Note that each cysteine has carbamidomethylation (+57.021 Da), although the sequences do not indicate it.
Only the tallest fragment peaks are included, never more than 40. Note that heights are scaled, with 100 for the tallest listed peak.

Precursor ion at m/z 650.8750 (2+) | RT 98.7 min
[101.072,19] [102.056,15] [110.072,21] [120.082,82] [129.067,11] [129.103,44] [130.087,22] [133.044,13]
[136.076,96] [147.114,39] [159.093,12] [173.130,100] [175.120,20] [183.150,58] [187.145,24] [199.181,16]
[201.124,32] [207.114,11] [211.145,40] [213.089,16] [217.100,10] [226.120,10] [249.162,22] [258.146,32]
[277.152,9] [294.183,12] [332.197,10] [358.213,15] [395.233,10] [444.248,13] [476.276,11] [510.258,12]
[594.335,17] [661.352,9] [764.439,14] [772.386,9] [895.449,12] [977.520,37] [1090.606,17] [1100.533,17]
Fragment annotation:
ion	m/z
y1 +K	147.11
y4 +SIE	476.28
y9	977.52
y10 +L	1090.61
y11++ +P	594.34
b2 +LP	211.15
y1-H2O	129.10
y1-NH3	130.09
y2-H2O	258.15
a2	183.15
immonium E	102.06
Possible identities:
1) LPLSSDVLSIEK 90%
Calculated monoisotopic mass: 1299.7286 Da
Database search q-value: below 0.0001
Observed mass: 1299.735 Da

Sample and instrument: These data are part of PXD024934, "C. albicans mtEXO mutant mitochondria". The sample comes from Candida albicans. Sample conditions: material: isolated mitochondria; extract: FASP trypsin digest. Cleaved with trypsin. Mass spectrometer: LTQ Orbitrap Elite. Fragmentation method: HCD.